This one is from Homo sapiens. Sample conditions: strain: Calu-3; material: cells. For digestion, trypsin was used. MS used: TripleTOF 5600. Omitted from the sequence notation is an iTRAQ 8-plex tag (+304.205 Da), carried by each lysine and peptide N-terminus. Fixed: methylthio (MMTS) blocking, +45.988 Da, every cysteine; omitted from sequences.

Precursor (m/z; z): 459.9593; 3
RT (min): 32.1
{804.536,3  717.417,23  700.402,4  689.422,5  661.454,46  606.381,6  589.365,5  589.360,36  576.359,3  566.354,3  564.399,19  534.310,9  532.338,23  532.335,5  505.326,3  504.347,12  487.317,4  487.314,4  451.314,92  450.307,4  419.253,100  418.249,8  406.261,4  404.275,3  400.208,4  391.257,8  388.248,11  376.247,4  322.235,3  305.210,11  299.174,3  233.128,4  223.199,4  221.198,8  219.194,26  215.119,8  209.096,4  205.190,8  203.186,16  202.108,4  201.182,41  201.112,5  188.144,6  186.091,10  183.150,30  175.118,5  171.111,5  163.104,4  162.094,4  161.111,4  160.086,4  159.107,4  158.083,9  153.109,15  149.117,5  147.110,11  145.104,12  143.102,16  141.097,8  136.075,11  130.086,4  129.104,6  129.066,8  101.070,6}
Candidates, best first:
* NLGQPIK, probability 0.99
Modifications: only the fixed ones
Elemental formula: C48[13C]14H108N16[15N]2O16
Monoisotopic mass: 1376.8601 Da
Mass error: -2.9 ppm
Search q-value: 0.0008
Source protein: Heat shock 70 kDa protein 4 (HSPA4, P34932)
Position in protein: 680-686
Taxon: Homo sapiens
Residues whose order the peaks leave open: none
Fragment assignments:
- 451.314: y1
- 564.399: y2
- 661.454: y3
- 419.253: b1
- 532.338: b2
- 589.360: b3
- 717.417: b4
- 391.257: a1
- 504.347: a2
- 689.422: a4
- 171.111: int LG
- 101.070: imm. Q
- 305.210: tag ion